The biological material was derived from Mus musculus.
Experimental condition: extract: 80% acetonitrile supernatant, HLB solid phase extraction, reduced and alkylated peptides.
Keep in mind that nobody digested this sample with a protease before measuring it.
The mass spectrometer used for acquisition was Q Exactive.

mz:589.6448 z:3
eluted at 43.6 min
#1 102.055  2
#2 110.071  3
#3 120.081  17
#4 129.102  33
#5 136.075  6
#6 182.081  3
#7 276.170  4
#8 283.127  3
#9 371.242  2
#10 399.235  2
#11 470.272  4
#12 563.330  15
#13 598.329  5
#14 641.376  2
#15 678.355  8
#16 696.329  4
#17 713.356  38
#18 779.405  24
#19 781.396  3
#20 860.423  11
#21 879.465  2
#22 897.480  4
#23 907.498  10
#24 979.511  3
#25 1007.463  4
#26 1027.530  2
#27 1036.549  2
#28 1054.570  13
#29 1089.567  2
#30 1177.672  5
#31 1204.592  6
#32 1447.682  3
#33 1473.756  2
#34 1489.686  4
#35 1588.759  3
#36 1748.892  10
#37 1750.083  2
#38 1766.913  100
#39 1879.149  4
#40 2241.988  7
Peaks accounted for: 102.06 = Imm-E, 120.08 = Imm-F, 276.17 = internal FK, 371.24 = a3, 399.24 = b3, 470.27 = b4, 563.33 = y4, 598.33 = b5, 678.36 = y5, 696.33 = b6-NH3, 713.36 = b6, 779.41 = y6, 860.42 = b7, 907.50 = y7, 1036.55 = y8-H2O, 1054.57 = y8, 1089.57 = b9, 1204.59 = b10, 1766.91 = precursor
Sequence: REIAQDFKTDLRFQ, 99%
Monoisotopic mass: 1765.9111 Da | Precursor mass error: +0.8 ppm | Bond coverage: 8 of 13